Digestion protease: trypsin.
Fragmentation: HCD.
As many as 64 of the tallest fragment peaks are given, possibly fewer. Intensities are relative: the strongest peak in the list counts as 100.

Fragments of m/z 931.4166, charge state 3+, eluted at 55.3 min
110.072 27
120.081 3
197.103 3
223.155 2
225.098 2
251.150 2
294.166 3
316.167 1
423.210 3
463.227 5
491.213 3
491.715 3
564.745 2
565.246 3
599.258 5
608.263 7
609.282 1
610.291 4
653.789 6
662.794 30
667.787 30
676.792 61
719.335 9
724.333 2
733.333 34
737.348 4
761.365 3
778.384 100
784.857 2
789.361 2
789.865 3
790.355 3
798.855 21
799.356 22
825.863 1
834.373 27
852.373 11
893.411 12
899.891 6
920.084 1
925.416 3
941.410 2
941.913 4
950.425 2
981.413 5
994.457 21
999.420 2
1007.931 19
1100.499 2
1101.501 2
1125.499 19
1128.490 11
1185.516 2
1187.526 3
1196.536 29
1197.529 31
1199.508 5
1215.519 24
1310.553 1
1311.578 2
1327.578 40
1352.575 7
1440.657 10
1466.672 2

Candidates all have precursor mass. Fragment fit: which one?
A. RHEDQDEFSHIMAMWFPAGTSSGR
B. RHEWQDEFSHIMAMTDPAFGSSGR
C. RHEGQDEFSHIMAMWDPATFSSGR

Answer: B, RHEWQDEFSHIMAMTDPAFGSSGR. b and y ions matched in the spectrum: 5 for A, 29 for B and 5 for C.

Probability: 0.99
Matched peaks: 110.07 -> H immonium, 120.08 -> F immonium, 197.10 -> int. SH-CO, 223.16 -> int. HI-CO, 225.10 -> int. SH, 251.15 -> int. HI, 294.17 -> b2, 316.17 -> int. IMA, 423.21 -> b3, 463.23 -> y5, 491.21 -> b7++, 491.72 -> b7++ isotope, 564.75 -> b8++, 565.25 -> b8++ isotope, 599.26 -> b9-H2O++, 608.26 -> b9++, 610.29 -> y6, 667.79 -> b10-H2O++, 676.79 -> b10++, 719.34 -> b5-H2O, 724.33 -> b11-H2O++, 733.33 -> b11++, 737.35 -> b5, 778.38 -> y8, 789.36 -> y15++, 789.87 -> y15++ isotope, 798.86 -> b12++, 799.36 -> b12++ isotope, 825.86 -> b13-NH3++, 834.37 -> b13++, 852.37 -> b6, 893.41 -> y9, 899.89 -> b14++, 925.42 -> parent-H2O+++, 941.41 -> b15-H2O++, 941.91 -> b15-H2O++ isotope, 950.43 -> b15++, 981.41 -> b7, 994.46 -> y10, 999.42 -> b16-NH3++, 1007.93 -> b16++, 1125.50 -> y11, 1128.49 -> b8, 1185.52 -> y21++, 1187.53 -> a9, 1196.54 -> y12, 1197.53 -> y12 isotope, 1215.52 -> b9, 1310.55 -> y13-NH3, 1327.58 -> y13, 1352.58 -> b10, 1440.66 -> y14